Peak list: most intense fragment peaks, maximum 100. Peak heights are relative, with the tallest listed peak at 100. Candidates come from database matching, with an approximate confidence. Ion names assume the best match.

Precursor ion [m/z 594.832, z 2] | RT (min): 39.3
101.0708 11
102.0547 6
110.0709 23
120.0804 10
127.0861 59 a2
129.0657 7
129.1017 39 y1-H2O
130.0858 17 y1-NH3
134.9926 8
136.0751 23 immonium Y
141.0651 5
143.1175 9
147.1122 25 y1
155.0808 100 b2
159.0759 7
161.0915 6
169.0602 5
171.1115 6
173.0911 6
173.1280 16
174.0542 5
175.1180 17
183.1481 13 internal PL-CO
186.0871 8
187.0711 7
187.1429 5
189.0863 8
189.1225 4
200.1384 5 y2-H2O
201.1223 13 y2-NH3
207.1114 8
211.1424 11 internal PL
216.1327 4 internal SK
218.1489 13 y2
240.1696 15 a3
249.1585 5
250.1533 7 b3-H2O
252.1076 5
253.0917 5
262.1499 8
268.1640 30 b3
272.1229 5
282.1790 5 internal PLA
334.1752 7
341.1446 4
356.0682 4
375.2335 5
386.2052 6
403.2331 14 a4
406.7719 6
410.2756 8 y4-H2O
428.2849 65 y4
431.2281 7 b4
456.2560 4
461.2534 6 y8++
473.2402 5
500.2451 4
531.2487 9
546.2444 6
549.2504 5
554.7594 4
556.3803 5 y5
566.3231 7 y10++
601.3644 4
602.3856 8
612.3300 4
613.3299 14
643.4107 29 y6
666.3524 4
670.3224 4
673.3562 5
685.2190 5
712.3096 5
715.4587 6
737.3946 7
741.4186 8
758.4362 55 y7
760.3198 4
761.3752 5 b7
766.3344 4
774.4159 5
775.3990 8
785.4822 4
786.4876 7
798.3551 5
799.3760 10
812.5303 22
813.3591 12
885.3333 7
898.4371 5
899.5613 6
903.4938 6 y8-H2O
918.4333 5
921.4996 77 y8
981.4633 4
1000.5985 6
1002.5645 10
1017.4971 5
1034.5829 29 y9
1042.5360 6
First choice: GPLYDSKPLAK 0.99
From protein: cGAMP-activated phospholipase (capV, Q9KVG8) | Protein positions: 113-123 | Measured neutral mass: 1187.649 Da | Order not fixed by the main ion series: P8-L9

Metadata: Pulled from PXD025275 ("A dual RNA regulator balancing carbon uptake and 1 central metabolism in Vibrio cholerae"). organism=Vibrio cholerae O1 biovar El Tor str. N16961. Sample conditions: material: cell lysate immunoprecipitate; genotype: wild type with SPA-tagged vcdP over-expression plasmid; treatment: anti-FLAG pull-down; medium: LB; time: mid-log phase. enzyme=trypsin. Instrument and fragmentation method: Q Exactive Plus, HCD.